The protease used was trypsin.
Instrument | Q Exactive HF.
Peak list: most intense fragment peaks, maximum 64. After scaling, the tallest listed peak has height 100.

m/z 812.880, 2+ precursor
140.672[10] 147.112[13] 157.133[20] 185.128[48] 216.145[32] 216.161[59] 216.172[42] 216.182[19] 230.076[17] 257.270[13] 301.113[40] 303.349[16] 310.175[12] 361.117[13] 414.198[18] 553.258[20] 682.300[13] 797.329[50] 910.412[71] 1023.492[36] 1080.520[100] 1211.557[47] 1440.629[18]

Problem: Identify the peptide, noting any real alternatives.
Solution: IANDMGLIDENEYK
Probability: 99%

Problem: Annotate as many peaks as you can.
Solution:
y_1: 147.112
a_2: 157.133
b_2: 185.128
internal-ND: 230.076
internal-AND: 301.113
y_2: 310.175
internal-NDM: 361.117
b_4: 414.198
y_4: 553.258
y_5: 682.300
y_6: 797.329
y_7: 910.412
y_8: 1023.492
y_9: 1080.520
y_10: 1211.557
y_12: 1440.629

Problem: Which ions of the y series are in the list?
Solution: y1, y2, y4, y5, y6, y7, y8, y9, y10 and y12.

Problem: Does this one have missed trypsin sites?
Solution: Zero missed sites.

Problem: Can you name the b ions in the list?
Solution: b2 and b4.

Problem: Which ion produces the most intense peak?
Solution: The peak at m/z 1080.520 is y_9: the last 9 residues (GLIDENEYK), charge 1+.